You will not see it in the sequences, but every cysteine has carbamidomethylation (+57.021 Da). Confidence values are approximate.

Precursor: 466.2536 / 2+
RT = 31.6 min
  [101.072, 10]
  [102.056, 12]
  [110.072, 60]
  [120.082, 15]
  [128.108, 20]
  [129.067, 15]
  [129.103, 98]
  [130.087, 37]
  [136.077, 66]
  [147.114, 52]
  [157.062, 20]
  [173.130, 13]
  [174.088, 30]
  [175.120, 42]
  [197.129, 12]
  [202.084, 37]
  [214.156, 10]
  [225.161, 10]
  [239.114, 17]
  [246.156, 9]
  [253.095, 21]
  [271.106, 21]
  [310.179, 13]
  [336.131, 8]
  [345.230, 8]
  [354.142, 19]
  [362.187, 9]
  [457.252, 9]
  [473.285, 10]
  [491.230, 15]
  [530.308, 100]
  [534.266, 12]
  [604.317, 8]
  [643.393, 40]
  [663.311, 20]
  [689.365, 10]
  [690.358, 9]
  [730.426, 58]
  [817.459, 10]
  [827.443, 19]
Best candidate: NSSIGQVAR - 99%
PTMs: none; Elemental formula: C37H66N14O14; Precursor mass error: +4.7 ppm; Matched intensity: 38%; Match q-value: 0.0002; Observed mass: 930.493 Da; Residues the ladder does not order: none
Interpreted peaks:
  [101.072, 10] (imm. Q)
  [102.056, 12] (?)
  [110.072, 60] (?)
  [120.082, 15] (?)
  [128.108, 20] (?)
  [129.067, 15] (?)
  [129.103, 98] (?)
  [130.087, 37] (?)
  [136.077, 66] (?)
  [147.114, 52] (?)
  [157.062, 20] (?)
  [173.130, 13] (?)
  [174.088, 30] (a2)
  [175.120, 42] (y1)
  [197.129, 12] (?)
  [202.084, 37] (b2)
  [214.156, 10] (?)
  [225.161, 10] (?)
  [239.114, 17] (?)
  [246.156, 9] (y2)
  [253.095, 21] (?)
  [271.106, 21] (b3-H2O)
  [310.179, 13] (?)
  [336.131, 8] (?)
  [345.230, 8] (y3)
  [354.142, 19] (?)
  [362.187, 9] (?)
  [457.252, 9] (parent-H2O++)
  [473.285, 10] (y4)
  [491.230, 15] (?)
  [530.308, 100] (y5)
  [534.266, 12] (?)
  [604.317, 8] (?)
  [643.393, 40] (y6)
  [663.311, 20] (?)
  [689.365, 10] (?)
  [690.358, 9] (?)
  [730.426, 58] (y7)
  [817.459, 10] (y8)
  [827.443, 19] (?)

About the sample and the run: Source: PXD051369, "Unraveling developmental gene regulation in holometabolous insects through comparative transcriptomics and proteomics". Derived from Bombyx mori. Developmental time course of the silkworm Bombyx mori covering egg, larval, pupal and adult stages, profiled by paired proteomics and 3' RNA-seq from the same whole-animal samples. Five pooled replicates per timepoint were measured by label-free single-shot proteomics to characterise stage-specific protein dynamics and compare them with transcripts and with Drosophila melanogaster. The protein sample was treated with trypsin for digestion. Mass spectrometer: Orbitrap Exploris 480. Fragmentation method: HCD.